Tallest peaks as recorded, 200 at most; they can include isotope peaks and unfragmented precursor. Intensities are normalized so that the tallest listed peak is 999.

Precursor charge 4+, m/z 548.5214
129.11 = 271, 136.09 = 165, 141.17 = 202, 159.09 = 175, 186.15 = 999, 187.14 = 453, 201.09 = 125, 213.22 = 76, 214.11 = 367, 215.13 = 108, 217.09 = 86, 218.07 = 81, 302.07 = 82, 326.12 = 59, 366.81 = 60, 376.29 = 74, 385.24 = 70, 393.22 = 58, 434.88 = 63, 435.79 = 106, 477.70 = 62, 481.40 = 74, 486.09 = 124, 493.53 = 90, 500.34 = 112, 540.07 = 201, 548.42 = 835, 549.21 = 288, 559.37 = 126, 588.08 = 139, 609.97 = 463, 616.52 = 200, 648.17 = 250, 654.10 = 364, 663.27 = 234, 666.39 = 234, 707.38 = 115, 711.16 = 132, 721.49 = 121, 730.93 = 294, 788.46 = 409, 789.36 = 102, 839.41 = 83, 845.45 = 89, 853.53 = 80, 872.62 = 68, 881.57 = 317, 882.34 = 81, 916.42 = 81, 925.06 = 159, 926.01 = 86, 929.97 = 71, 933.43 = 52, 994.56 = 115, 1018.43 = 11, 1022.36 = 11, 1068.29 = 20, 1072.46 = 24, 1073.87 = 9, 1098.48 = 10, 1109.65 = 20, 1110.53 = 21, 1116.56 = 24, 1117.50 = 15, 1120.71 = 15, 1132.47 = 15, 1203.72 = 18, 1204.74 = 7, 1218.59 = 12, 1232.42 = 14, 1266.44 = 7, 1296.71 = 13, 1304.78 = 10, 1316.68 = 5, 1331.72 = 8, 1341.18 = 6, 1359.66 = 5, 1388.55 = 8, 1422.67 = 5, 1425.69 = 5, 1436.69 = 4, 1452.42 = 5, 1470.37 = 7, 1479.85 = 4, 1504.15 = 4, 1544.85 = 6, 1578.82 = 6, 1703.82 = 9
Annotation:
* 186.15 = a(2)
* 609.97 = y(10)(2+)
* 788.46 = y(13)(2+)
* 214.11 = b(2)
* 654.10 = y(17)-18(3+)
* 881.57 = y(15)(2+)
* 730.93 = y(12)(2+)
* 129.11 = y(1)-18
* 666.39 = y(11)(2+)
* 136.09 = immonium Y
* 925.06 = y(16)(2+)
* 559.37 = y(9)(2+)
* 201.09 = y(2)-17
* 916.42 = y(16)-17(2+) or y(16)-18(2+)
* 872.62 = y(15)-18(2+)
* 326.12 = b(3)-17
* 1331.72 = y(11)
Candidate peptides:
1. NVESGEDELTSRLDHYKAK | 99%
Modified residues: none
Molecular formula: C92H147N27O35
Error: +0.5 ppm
Intensity explained: 44%
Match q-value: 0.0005
Protein match: Serine/threonine-protein phosphatase PGAM5, mitochondrial (Pgam5, Q8BX10)
Residues: 76-94
Precursor neutral mass: 2190.056 Da
Order not shown by the fragments: N1-V2, G5-E6, S11-K19

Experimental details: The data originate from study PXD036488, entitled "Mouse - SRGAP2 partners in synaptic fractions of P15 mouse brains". Sample organism: Mus musculus. Synaptic membranes were prepared by subcellular fractionation and solubilised in CHAPS, then co-immunoprecipitated with antibody cross-linked to protein G magnetic beads. Proteins were digested on the beads with trypsin/LysC and desalted on C18 StageTips. LC-MS/MS was run on an Orbitrap Fusion. Sample details: strain: Swiss; material: brain synaptic membrane fraction; time: postnatal day 15; extract: co-immunoprecipitation, on-bead tryptic digest. The protein sample was treated with trypsin for digestion. The peptide ions were fragmented by HCD; the mass spectrometer was Orbitrap Fusion. Fragments were measured at unit resolution, so match them within 0.5 m/z.